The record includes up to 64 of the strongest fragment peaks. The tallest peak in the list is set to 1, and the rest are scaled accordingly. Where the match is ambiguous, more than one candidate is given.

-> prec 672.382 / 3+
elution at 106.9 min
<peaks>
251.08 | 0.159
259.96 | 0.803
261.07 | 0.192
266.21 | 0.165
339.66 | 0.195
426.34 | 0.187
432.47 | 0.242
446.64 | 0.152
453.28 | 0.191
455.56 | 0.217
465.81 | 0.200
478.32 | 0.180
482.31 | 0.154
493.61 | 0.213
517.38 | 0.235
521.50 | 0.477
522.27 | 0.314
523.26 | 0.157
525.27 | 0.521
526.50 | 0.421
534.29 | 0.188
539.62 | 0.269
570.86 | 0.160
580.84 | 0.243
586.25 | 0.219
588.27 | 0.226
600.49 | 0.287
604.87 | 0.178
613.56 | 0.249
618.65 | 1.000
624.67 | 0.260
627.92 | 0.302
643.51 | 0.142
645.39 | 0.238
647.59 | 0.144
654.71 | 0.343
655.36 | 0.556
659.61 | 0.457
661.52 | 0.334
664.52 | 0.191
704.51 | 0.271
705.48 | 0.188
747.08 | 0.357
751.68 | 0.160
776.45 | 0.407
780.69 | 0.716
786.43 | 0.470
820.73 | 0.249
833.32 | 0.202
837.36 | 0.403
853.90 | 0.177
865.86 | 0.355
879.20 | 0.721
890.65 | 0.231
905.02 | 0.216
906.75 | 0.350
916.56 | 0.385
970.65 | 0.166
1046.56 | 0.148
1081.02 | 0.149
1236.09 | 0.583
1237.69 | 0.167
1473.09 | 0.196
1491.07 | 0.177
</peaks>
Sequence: ALAAVLLQALDRPASPPAPSG
Estimated confidence: 65%
Alternative assignments: something unlisted [35%]
Neutral mass: 2014.124 Da
Peak labels:
y6 525.27
b5 426.34
b6 539.62
b15 1491.07
b20++ 970.65
b6-H2O 521.50
b15-H2O 1473.09
a7 624.67
y13++ or b12++ 618.65
y9 or b8 780.69
b12 or y13 1236.09

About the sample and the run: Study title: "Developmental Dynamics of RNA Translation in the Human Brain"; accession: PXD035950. Organism(s): Homo sapiens. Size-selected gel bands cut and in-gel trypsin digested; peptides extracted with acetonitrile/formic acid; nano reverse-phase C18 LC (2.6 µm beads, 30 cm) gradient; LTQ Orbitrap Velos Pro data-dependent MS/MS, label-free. Digestion protease: trypsin. Acquisition: CID on LTQ Orbitrap Velos. Fragment tolerance: 0.5 m/z.